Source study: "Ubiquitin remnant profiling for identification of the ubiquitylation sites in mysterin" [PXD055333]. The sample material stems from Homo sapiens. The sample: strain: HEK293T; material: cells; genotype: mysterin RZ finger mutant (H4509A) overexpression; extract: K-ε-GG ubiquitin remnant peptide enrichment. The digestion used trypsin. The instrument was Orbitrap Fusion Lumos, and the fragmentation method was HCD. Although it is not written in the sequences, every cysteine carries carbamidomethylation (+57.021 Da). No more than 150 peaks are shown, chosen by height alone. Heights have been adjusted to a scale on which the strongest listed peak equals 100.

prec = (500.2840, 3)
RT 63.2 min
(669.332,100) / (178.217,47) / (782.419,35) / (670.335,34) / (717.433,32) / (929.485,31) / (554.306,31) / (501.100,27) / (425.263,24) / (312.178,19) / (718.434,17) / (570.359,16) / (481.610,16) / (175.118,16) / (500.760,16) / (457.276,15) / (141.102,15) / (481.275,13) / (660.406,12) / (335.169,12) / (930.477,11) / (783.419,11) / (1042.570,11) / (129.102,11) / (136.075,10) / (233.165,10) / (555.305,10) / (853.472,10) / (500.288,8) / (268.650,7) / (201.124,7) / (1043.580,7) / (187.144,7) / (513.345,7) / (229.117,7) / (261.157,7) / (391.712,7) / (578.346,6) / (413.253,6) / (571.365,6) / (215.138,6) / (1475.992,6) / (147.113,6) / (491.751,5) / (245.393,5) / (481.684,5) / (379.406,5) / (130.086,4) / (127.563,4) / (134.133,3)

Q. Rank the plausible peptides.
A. K[GG]TILFIDEIHR - 99%

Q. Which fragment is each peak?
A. 669.33 is y5+, 782.42 is y6+, 670.34 is y5+ M+1, 717.43 is b5+, 929.49 is y7+, 554.31 is y4+, 425.26 is y3+, 312.18 is y2+, 718.43 is b5+ M+1, 570.36 is b4+, 175.12 is y1+, 457.28 is b3+, 335.17 is y5++, 783.42 is y6+ M+1, 1042.57 is y8+, 555.31 is y4+ M+1, 500.29 is p+++, 268.65 is y4-H2O++, 201.12 is internal ID-CO, 1043.58 is y8+ M+1, 187.14 is internal TI-CO, 229.12 is internal ID, 391.71 is y6++, 571.37 is b4+ M+1, 215.14 is internal TI

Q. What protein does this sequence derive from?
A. ATPase WRNIP1 (WRNIP1, Q96S55), residues 322 to 332.